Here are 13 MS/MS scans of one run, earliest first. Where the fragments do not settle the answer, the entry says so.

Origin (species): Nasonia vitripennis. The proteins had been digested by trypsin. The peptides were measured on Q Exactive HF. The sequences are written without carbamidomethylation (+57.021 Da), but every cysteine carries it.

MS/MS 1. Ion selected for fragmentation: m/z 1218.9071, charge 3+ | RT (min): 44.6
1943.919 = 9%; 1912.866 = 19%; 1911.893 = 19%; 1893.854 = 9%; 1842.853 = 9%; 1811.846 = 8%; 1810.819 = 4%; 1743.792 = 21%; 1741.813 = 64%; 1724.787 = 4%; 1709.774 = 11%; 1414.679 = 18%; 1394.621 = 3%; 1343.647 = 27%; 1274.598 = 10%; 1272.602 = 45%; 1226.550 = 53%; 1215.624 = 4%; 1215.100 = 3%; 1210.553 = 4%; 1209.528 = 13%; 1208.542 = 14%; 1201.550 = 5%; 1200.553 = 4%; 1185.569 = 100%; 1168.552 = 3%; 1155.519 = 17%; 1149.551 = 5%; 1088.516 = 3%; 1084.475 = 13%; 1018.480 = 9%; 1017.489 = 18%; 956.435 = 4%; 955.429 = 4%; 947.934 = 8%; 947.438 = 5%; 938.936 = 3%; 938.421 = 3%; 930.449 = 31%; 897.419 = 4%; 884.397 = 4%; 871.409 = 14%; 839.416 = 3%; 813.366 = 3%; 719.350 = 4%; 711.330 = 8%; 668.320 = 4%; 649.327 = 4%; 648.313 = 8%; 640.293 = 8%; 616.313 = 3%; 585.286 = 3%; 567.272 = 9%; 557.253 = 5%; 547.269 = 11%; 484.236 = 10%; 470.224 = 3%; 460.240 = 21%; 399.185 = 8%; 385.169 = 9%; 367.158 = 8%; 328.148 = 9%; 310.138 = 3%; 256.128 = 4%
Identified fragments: y4 460.240, y5 547.269, y6 648.313, y7 719.350, y9 930.449, y10 1017.489, y11 1088.516, y12 1185.569, y13 1272.602, y14 1343.647, y15 1414.679, y18 1741.813, y18^2 871.409, y19 1842.853, y20 1943.919, b7 813.366, b8 884.397, b9 955.429, b10 1084.475, b11 1155.519, b12 1226.550, b14 1394.621, b17 1709.774, b18 1810.819, b19 1911.893, b19^2 956.435, y12-17 1168.552, y18-17 1724.787, b9-17 938.421, b12-18 1208.542, b12-17 1209.528, b18-17^2 897.419, b19-18 1893.854, b19-18^2 947.438, b19-17^2 947.934, b26-17^2 1274.598, PAS internal 256.128, PTE-18 internal 310.138, PTE internal 328.148, PASE internal 385.169, PTEA internal 399.185, PTEAA internal 470.224, EEKP internal 484.236, PTEAAS internal 557.253, PASEVT internal 585.286
Peptide: EEEKPAEAAEAAPASEVTTPTEAASPASPNATSPDTK selected as M+2
Assignment confidence: 99%
Chemical formula: C152H242N40O64; Explained intensity: 83%; Bonds covered: 21 of 36; Stretches of unproven order: E1-E7, P13-A14, S15-V17, P20-E22, P29-N30, P34-K37

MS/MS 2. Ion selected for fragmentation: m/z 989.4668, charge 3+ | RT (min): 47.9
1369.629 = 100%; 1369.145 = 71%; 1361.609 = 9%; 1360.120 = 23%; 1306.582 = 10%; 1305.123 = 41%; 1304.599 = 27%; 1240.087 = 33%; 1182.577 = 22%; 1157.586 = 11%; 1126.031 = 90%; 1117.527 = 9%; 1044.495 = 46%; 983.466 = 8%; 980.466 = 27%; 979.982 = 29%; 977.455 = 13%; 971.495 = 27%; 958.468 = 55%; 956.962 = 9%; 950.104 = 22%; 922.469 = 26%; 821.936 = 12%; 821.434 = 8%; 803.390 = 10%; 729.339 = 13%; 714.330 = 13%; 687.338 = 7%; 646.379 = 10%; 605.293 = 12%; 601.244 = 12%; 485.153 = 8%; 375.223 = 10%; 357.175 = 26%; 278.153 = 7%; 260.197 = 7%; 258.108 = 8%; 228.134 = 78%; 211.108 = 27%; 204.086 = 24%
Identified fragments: y2 278.153, y5 605.293, y7 803.390, y10 1157.586, y14^2 821.434, y16^2 922.469, y17^2 979.982, y18^2 1044.495, y19^2 1126.031, y20^2 1182.577, y21^2 1240.087, y22^2 1304.599, y23^2 1369.145, b2 228.134, b3 357.175, b5 601.244, b6 714.330, y19-17^2 1117.527, y23-18^2 1360.120, b2-17 211.108, QE internal 258.108, y14^2 M+1 821.936
Peptide: VQEEDIYEDSDNLTRPKEPTPTEMK selected as M+2
Assignment confidence: 99%
Chemical formula: C125H198N32O49S; Explained intensity: 60%; Bonds covered: 13 of 24; Stretches of unproven order: V1-Q2, S10-D11, N12-R15, P16-E18, P19-T20, P21-E23, M24-K25

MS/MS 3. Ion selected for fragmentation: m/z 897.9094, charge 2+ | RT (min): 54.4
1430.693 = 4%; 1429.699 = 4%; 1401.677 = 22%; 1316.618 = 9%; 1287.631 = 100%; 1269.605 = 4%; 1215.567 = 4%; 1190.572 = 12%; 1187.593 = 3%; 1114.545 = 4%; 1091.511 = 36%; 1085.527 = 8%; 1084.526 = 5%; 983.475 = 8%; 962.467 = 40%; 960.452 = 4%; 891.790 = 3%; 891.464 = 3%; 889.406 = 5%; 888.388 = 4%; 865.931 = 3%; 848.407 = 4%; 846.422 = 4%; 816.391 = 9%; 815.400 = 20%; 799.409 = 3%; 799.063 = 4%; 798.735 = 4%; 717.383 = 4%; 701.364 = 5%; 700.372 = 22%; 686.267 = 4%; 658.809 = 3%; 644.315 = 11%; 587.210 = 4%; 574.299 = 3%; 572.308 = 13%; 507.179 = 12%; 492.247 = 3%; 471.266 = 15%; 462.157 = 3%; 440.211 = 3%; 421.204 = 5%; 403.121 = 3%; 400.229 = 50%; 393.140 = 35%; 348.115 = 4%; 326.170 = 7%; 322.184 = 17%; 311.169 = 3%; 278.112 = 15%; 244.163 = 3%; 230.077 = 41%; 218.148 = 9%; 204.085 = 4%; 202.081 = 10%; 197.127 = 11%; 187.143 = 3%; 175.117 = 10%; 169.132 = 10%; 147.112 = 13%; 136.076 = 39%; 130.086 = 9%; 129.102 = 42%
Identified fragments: y1 175.117, y4 400.229, y5 471.266, y6 572.308, y7 700.372, y8 815.400, y9 962.467, y10 1091.511, y11 1190.572, y12 1287.631, y12^2 644.315, y13 1401.677, b2 230.077, b3 393.140, b4 507.179, y12-18 1269.605, b5-17 587.210, b6-17 686.267, a2 202.081, PV-28 internal 169.132, PV internal 197.127, YN internal 278.112, NPV internal 311.169, PVE internal 326.170, NPVE internal 440.211, Imm-Y 136.076
Peptide: NDYNPVEFDQTAPGAR selected as M+1
Assignment confidence: 99%
Chemical formula: C77H112N22O28; Explained intensity: 70%; Bonds covered: 12 of 15; Stretches of unproven order: N1-D2, P13-A15

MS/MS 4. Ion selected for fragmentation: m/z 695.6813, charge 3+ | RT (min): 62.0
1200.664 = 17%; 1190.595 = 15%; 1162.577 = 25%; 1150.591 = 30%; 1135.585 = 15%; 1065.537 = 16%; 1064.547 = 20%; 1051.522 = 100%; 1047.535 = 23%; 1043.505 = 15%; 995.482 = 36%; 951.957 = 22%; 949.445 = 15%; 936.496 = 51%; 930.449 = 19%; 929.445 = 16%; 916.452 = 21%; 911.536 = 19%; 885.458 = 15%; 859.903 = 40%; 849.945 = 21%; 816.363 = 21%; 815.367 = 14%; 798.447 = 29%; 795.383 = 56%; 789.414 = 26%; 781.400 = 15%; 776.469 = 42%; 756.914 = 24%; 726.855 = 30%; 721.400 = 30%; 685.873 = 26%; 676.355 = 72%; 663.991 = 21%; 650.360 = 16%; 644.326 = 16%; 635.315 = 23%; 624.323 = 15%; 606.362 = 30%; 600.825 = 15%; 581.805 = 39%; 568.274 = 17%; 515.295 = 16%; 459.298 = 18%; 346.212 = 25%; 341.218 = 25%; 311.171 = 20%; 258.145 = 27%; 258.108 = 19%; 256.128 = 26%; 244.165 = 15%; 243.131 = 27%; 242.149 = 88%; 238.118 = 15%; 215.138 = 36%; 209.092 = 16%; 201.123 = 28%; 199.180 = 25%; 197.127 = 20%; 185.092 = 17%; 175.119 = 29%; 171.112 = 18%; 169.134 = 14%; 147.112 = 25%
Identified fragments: y1 147.112, y3 346.212, y4 459.298, y5 606.362, y7 776.469, y8 936.496, y9 1064.547, y10 1135.585, b7 789.414, b8 949.445, y2-17 258.145, y9-17 1047.535
Peptide: FKESSPLCAQCGLFLAQK selected as M+1
Assignment confidence: 99%
Chemical formula: C92H146N24O27S2; Explained intensity: 19%; Bonds covered: 9 of 17; Stretches of unproven order: F1-L7, G12-L13, A16-Q17

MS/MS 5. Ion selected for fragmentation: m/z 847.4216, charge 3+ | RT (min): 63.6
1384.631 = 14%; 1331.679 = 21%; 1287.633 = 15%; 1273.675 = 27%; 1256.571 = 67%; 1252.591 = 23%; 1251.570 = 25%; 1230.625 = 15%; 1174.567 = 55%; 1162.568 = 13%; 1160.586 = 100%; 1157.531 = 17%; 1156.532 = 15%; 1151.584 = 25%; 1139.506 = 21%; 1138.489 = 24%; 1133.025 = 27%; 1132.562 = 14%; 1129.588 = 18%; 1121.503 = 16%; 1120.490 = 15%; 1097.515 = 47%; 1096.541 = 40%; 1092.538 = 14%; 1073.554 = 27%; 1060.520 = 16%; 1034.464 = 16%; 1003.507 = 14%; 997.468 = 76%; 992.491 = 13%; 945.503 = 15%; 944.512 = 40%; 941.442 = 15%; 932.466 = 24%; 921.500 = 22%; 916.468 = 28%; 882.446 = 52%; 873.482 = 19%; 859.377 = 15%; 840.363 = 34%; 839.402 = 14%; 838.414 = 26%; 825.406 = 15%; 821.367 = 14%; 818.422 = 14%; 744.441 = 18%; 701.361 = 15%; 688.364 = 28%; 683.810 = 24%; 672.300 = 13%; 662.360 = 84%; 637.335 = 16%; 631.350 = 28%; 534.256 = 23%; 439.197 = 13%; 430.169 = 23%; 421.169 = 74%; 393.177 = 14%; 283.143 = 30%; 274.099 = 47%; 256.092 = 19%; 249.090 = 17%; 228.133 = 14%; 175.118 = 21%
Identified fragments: y7 818.422, y8 932.466, y9 1060.520, y10 1174.567, y11 1287.633, b4 393.177, b7 840.363, b10 1138.489, b11 1251.570, y10-17 1157.531, b10-18 1120.490
Peptide: FTGSHFYPNSLINQNNESELVK selected as M+2
Assignment confidence: 90%
Chemical formula: C113H168N30O37; Explained intensity: 15%; Bonds covered: 8 of 21; Stretches of unproven order: F1-S4, H5-Y7, P8-S10, N16-K22

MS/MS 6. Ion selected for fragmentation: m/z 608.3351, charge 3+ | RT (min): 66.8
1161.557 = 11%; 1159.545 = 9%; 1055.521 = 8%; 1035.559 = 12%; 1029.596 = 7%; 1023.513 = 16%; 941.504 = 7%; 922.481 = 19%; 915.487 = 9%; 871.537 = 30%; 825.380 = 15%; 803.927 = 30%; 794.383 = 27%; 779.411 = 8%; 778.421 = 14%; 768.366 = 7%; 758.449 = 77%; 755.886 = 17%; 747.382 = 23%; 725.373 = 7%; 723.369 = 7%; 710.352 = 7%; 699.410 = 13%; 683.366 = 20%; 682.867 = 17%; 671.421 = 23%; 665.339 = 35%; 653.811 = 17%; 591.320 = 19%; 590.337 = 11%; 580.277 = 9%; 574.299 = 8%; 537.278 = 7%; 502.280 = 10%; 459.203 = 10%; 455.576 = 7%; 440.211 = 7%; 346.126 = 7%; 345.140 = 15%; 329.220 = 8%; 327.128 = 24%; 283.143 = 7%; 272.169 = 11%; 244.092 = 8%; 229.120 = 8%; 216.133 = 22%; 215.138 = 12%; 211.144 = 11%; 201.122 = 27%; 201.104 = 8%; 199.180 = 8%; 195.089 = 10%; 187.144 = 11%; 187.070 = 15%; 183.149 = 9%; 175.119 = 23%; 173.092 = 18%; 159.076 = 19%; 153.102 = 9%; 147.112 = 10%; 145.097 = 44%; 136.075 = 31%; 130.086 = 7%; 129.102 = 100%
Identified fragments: y1 175.119, y2 272.169, y4 502.280, y5 665.339, y6 794.383, y7 922.481, y8 1035.559, y12^2 747.382, y13^2 803.927, b2 216.133, b3 329.220, ITDE internal 459.203, Imm-Y 136.075
Peptide: SKITDEILKEYMVPR selected as M+1
Assignment confidence: 99%
Chemical formula: C81H136N20O25S; Explained intensity: 25%; Bonds covered: 9 of 14; Stretches of unproven order: S1-K2, T4-I7, M12-V13

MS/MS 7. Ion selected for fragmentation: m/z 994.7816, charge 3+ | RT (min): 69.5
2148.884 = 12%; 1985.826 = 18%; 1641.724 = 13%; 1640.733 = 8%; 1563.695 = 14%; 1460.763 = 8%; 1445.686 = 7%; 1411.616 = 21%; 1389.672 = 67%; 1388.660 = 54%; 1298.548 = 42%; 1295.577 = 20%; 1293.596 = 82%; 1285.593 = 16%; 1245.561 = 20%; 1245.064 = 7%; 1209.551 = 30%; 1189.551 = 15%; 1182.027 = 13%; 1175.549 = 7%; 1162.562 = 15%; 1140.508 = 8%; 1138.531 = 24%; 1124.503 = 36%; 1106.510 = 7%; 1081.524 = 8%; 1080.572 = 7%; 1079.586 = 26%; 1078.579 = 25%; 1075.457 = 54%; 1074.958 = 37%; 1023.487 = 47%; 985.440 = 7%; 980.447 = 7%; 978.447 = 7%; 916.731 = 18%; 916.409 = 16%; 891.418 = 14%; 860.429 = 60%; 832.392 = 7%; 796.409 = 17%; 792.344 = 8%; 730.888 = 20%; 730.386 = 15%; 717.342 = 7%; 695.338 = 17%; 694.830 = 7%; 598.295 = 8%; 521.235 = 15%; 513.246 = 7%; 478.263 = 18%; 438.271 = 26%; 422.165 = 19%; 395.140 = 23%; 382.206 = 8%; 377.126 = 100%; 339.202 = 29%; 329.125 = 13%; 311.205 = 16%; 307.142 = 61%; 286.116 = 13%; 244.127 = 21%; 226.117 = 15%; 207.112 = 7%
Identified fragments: y2 307.142, y3 422.165, y4 521.235, y7 860.429, y8 1023.487, y9 1138.531, y10 1298.548, y11 1411.616, y13 1640.733, y16 1985.826, y17 2148.884, y17^2 1074.958, y18^2 1124.503, y20^2 1209.551, y21^2 1245.064, y22^2 1293.596, b3 395.140, b8 832.392, b3-18 377.126, a2 207.112, PAG internal 226.117, CPA internal 329.125, PAGL internal 339.202, PAGLV internal 438.271, y17^2 M+1 1075.457, y21^2 M+1 1245.561, y13 M+1 1641.724
Peptide: FSCPAGLVYSEETQICDYPNKVDCK selected as M+2
Assignment confidence: 99%
Chemical formula: C128H194N32O44S3; Explained intensity: 59%; Bonds covered: 15 of 24; Stretches of unproven order: F1-C3, G6-L7, S10-E12, T13-Q14, P19-K21, C24-K25

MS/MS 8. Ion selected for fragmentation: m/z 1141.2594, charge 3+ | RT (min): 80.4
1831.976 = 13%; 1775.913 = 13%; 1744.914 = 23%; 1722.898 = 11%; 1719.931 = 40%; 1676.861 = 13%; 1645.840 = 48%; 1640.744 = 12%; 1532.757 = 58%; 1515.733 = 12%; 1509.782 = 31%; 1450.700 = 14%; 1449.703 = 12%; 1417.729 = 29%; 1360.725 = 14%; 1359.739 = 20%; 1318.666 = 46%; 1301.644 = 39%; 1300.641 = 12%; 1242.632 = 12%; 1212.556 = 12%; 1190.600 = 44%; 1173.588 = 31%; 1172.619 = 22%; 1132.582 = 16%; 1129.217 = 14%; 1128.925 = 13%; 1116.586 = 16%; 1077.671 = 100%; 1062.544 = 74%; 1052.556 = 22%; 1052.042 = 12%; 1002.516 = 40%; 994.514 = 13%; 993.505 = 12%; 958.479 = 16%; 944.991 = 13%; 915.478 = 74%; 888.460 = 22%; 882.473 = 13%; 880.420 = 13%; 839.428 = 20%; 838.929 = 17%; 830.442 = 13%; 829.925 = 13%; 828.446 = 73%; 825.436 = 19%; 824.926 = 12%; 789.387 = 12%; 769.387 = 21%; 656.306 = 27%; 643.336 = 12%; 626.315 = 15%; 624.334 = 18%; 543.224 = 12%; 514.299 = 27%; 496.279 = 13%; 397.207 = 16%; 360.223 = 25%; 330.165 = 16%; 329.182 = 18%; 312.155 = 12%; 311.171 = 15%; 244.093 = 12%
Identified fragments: y3 360.223, y7 828.446, y8 915.478, y9 1062.544, y10 1190.600, y11 1318.666, y12 1417.729, y13 1532.757, y14 1645.840, y15 1744.914, b3 244.093, b10 958.479, b14 1449.703, b15^2 789.387, b16 1676.861, b16^2 838.929, b17 1775.913, b17^2 888.460, b18^2 944.991, b19^2 1002.516, b20^2 1052.042, y10-17 1173.588, y11-18 1300.641, y11-17 1301.644, y13-17 1515.733, b7-18 626.315, b9-18 825.436, b16-18^2 829.925, b19-18^2 993.505, b16^2 M+1 839.428, b14 M+1 1450.700
Peptide: EGGISTVKADKDTFQVVLDVQQFSPEEINVK selected as M+1
Assignment confidence: 90%
Chemical formula: C151H242N38O52; Explained intensity: 58%; Bonds covered: 14 of 30; Stretches of unproven order: E1-G3, I4-D10, K11-F14, P25-I28, N29-K31

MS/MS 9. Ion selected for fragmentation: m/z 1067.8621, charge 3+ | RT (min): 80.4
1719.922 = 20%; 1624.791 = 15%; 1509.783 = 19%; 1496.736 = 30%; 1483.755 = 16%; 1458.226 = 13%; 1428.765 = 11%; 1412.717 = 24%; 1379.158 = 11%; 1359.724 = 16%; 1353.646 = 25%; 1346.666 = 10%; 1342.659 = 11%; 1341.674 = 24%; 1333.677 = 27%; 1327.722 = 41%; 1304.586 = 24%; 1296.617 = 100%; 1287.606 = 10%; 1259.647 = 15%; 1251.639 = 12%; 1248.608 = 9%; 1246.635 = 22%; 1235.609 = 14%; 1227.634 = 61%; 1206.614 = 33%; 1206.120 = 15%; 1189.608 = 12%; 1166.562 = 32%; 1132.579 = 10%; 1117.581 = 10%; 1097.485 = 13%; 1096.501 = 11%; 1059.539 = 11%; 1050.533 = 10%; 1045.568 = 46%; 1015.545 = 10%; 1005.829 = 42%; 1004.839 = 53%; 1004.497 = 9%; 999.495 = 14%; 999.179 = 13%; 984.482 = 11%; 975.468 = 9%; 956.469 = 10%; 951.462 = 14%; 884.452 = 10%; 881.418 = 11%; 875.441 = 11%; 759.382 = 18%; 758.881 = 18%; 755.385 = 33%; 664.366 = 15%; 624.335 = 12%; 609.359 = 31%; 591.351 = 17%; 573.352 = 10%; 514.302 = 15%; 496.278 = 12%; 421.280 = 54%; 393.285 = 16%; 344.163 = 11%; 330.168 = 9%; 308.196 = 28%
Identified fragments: y9 1045.568, y10 1132.579, y11 1189.608, y12 1246.635, y13 1333.677, y14 1496.736, y15 1624.791, y16^2 881.418, y21^2 1166.562, y26^2 1458.226, y27^3 1004.839, b5 496.278, b6 609.359, b24^2 1296.617, b6-18 591.351, b24-18^2 1287.606, PPL internal 308.196, PPLI internal 421.280
Peptide: TSPPLIPYPSWEAHQYSGGSPPEIVSTFR selected as M+1
Assignment confidence: 90%
Chemical formula: C148H214N36O44; Explained intensity: 40%; Bonds covered: 14 of 28; Stretches of unproven order: T1-S2, P4-L5, P7-Y8, P9-A13, P21-I24, V25-R29

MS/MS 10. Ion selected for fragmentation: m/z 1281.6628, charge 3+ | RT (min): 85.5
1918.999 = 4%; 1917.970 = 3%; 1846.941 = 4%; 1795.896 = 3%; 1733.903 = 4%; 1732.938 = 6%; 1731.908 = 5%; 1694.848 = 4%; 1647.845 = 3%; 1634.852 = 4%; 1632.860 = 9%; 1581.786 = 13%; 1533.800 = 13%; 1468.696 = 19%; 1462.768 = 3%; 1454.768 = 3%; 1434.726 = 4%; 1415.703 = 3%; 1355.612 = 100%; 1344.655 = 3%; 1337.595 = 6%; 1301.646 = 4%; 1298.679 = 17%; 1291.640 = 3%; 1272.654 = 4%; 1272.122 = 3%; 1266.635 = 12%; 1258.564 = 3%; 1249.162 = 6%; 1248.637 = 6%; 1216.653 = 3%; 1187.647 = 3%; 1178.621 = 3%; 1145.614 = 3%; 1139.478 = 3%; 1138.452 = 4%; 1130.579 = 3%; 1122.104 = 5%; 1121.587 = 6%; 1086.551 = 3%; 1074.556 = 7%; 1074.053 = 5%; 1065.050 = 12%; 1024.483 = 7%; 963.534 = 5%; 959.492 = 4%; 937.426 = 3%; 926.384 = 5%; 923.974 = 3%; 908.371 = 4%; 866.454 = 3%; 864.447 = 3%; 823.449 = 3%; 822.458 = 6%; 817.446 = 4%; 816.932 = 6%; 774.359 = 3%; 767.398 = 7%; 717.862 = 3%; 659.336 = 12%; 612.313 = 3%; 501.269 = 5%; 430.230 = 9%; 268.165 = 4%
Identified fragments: y4 430.230, y5 501.269, y7 659.336, y8 774.359, y9 937.426, y12 1258.564, y13 1355.612, y14 1468.696, y15 1581.786, y16 1694.848, y17 1795.896, b9 864.447, b10 963.534, b13 1266.635, b15 1434.726, b15^2 717.862, b16 1533.800, b16^2 767.398, b17 1632.860, b17^2 816.932, b18 1731.908, b18^2 866.454, b19 1846.941, b19^2 923.974, b20 1917.970, b20^2 959.492, b22^2 1074.053, b23^2 1130.579, y13-18 1337.595, b13-18 1248.637, b22-18^2 1065.050, b23-18^2 1121.587, b23-17^2 1122.104, b24-17^2 1178.621, PAV internal 268.165, b22^2 M+1 1074.556
Peptide: LEGLSGIHGVSSEPAVVVDAQTLLIPSFSYDGTAPDAK selected as M+2
Assignment confidence: 99%
Chemical formula: C171H270N42O58; Explained intensity: 72%; Bonds covered: 20 of 37; Stretches of unproven order: L1-G9, S11-E13, P14-A15, S27-S29, G32-T33, P35-K38

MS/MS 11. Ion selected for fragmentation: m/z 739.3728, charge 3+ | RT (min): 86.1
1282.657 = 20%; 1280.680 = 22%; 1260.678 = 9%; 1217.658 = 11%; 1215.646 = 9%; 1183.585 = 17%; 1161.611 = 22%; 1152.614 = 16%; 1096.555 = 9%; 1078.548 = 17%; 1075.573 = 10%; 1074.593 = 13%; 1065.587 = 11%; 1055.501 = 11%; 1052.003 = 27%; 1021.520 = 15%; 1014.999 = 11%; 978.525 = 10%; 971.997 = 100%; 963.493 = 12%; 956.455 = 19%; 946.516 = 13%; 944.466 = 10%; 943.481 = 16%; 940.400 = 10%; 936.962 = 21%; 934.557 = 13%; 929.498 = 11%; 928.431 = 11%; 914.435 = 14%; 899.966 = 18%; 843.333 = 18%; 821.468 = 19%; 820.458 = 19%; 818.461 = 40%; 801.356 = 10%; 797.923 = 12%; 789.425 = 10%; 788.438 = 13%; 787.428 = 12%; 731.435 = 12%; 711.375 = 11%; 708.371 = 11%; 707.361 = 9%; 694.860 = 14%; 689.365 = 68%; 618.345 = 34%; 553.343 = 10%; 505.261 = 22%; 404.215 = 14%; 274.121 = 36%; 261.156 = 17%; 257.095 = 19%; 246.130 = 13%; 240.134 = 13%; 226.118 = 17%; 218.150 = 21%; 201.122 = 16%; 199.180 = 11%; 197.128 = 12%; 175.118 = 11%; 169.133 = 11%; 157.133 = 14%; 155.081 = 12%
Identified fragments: none
Peptide: unidentified

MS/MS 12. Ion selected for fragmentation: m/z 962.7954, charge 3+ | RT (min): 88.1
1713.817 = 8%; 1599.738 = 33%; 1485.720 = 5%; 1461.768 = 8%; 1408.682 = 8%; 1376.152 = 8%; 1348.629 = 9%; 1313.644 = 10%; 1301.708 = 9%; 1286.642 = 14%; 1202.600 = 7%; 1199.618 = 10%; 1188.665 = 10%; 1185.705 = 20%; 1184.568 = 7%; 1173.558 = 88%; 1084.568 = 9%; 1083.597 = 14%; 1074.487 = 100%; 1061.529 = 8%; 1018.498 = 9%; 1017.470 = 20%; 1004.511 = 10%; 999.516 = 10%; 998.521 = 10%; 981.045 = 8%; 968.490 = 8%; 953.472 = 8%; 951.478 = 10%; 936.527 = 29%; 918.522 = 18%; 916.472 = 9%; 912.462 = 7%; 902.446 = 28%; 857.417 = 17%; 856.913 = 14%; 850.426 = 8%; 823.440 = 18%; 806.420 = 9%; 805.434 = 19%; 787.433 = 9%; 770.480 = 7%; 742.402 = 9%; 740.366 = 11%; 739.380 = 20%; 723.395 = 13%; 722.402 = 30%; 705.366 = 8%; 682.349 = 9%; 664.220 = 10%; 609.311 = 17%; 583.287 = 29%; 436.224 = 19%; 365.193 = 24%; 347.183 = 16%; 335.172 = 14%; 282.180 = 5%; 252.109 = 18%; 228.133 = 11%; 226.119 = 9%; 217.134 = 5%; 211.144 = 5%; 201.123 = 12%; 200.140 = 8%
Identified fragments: y3 335.172, y4 436.224, y5 583.287, y6 682.349, y7 739.380, y8 902.446, y9 1017.470, y10 1074.487, y11 1173.558, y12 1286.642, b2 252.109, b3 365.193, b5 609.311, b6 722.402, b7 823.440, b8 936.527, b9 1083.597, b11 1313.644, b13 1485.720, b14 1599.738, b15^2 856.913, b3-18 347.183, b6-17 705.366, b7-18 805.434, b7-17 806.420, b8-18 918.522, NL-28 internal 200.140, LP internal 211.144, NL internal 228.133, b15^2 M+1 857.417
Peptide: HNLPFITIFDDDGNIVGDYGVFTGMK selected as M+1
Assignment confidence: 90%
Other possibilities: HNLPFITIFDDDGN(deam)IVGDYGVFTGMK (confidence 5%)
Chemical formula: C132H193N31O40S; Explained intensity: 68%; Bonds covered: 19 of 25; Stretches of unproven order: H1-N2, P4-F5, D12-G13, G24-K26

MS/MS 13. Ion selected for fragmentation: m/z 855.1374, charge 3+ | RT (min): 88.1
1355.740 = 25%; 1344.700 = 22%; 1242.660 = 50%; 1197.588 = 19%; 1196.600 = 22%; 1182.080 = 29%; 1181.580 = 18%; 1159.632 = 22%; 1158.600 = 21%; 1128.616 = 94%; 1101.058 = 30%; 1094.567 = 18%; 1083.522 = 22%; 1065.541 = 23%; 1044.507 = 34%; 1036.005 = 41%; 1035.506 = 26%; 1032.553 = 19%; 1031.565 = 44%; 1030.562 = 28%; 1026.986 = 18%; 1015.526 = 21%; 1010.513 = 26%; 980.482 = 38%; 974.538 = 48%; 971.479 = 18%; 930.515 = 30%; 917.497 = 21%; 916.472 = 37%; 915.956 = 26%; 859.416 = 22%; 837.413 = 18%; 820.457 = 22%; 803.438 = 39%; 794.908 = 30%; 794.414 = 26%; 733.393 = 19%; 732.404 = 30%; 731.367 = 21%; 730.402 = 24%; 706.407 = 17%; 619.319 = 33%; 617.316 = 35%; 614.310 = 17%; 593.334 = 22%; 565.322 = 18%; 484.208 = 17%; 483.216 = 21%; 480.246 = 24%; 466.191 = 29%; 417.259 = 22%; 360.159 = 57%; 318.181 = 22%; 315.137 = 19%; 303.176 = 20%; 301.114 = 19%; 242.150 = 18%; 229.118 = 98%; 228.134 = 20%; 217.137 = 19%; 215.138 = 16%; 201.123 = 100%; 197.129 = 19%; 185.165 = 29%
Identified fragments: y5 617.316, y6 730.402, y8 930.515, y9 1031.565, y10 1128.616, y11 1242.660, y12 1355.740, y18^2 974.538, b3 301.114, b6 614.310, y17-17^2 917.497, b5-18 483.216, b5-17 484.208, PDGPL internal 480.246, PDGPLL internal 593.334
Peptide: QGDLSLPDGPLLLNPTSLISAFHR selected as M+2
Assignment confidence: 90%
Chemical formula: C115H185N31O35; Explained intensity: 27%; Bonds covered: 9 of 23; Stretches of unproven order: Q1-D3, L4-L6, P7-L12, S17-L18, S20-R24